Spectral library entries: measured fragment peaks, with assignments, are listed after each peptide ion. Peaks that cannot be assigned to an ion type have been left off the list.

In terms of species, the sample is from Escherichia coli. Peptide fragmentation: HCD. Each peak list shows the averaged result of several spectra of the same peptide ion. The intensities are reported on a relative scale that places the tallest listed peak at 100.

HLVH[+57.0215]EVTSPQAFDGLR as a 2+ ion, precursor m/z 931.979
101.071(11) Q immonium
110.071(62) H immonium
112.087(6) R-NH3 immonium
120.081(18) F immonium
143.117(12) int. GL-CO
158.092(14) y1-NH3
171.112(7) int. GL
175.118(44) y1
223.154(21) a2
226.118(15) int. PQ
251.150(20) b2
294.155(10) int. VH[+57.0215]
297.155(6) int. PQA
332.207(13) b3-H2O
345.223(100) y3
407.239(30) int. LVH[+57.0215]
423.198(9) int. VH[+57.0215]E
516.302(13) a4
544.297(23) b4
645.345(15) a5
673.340(22) b5
678.353(6) y6
744.414(9) a6
757.370(9) y13++
772.408(14) b6
806.903(11) y14++
855.445(9) b7-H2O
903.466(24) y8
942.474(6) b8-H2O
960.482(6) b8
990.495(15) y9
1091.545(25) y10
1190.613(15) y11
1319.651(10) y12
Probability correct: 95%